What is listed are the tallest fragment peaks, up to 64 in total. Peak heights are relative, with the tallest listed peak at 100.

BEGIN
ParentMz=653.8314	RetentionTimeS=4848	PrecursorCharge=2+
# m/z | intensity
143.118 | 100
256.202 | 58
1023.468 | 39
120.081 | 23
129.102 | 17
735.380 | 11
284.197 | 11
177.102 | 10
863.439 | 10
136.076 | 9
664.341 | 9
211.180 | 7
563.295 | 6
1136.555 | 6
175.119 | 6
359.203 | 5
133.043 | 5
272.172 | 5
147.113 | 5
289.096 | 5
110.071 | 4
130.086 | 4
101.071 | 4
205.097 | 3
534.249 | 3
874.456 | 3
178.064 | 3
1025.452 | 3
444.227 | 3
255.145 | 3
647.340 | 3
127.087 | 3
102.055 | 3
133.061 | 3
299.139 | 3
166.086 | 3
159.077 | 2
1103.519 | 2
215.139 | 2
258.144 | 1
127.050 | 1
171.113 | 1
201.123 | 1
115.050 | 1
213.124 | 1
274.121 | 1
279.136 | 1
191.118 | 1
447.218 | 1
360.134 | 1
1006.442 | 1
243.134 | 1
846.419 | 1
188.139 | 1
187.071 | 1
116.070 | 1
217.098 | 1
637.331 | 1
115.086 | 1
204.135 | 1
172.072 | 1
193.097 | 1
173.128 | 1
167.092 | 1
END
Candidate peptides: {"(+57.02)-LIC(+57.02)QATGFSPR": 0.85}
Mods: carbamidomethylation on the N-terminus and carbamidomethylation on C3
Molecular formula: C56H91N17O17S
Calculated mass: 1305.6500 Da
Bonds covered: 9 of 10
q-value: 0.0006
Measured neutral mass: 1305.648 Da
Order not shown by the fragments: G7-F8
Peak assignments: 101.07 -> imm(Q) | 120.08 -> imm(F) | 133.04 -> imm(C(cam)) | 143.12 -> a1 | 159.08 -> TG internal | 171.11 -> b1 | 175.12 -> y1 | 177.10 -> GF-28 internal | 205.10 -> GF internal | 255.15 -> y2-17 | 256.20 -> a2 | 272.17 -> y2 | 274.12 -> IC(+57.02) internal | 284.20 -> b2 | 289.10 -> C(+57.02)Q internal | 359.20 -> y3 | 360.13 -> C(+57.02)QA internal | 444.23 -> b3 | 563.30 -> y5 | 664.34 -> y6 | 735.38 -> y7 | 863.44 -> y8 | 1006.44 -> y9-17 | 1023.47 -> y9 | 1136.56 -> y10

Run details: Organism of origin: Homo sapiens. Recorded for this sample: material: skin stratum corneum (tape strip); clinical group: actinic keratosis lesion. The digestion used trypsin. Measured on Q Exactive (HCD).